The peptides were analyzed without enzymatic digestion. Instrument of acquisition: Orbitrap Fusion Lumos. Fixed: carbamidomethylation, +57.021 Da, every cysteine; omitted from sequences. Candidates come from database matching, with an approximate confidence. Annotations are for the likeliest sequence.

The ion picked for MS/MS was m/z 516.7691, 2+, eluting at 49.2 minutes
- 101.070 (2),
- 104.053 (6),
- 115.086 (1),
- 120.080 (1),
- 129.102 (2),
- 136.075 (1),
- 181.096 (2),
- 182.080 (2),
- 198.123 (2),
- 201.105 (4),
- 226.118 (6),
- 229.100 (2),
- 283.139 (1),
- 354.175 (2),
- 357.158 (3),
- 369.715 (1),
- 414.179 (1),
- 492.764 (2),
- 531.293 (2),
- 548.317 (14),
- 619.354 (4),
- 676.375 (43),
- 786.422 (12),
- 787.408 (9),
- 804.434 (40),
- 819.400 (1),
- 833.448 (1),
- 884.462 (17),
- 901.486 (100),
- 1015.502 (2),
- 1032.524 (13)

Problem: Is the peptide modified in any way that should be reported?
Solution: No, none.

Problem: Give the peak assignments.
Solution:
182.080  y1 +Y
548.317  y4 +PRL
619.354  y5 +A
676.375  y6 +G
804.434  y7 +Q
901.486  y8 +P
229.100  b2 +MP
357.158  b3 +Q
414.179  b4 +G
531.293  y4-NH3
787.408  y7-NH3
884.462  y8-NH3
833.448  b8-H2O
201.105  a2
1032.524  parent
198.123  PQ-CO internal
226.118  PQ internal
283.139  PQG internal
354.175  PQGA internal
101.070  imm. Q
104.053  imm. M
136.075  imm. Y

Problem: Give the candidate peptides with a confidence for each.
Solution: MPQGAPRLY (confidence 99%)

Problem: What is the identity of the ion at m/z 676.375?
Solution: The peak at m/z 676.375 comes from y6, that is, the last 6 residues (GAPRLY), charge 1+.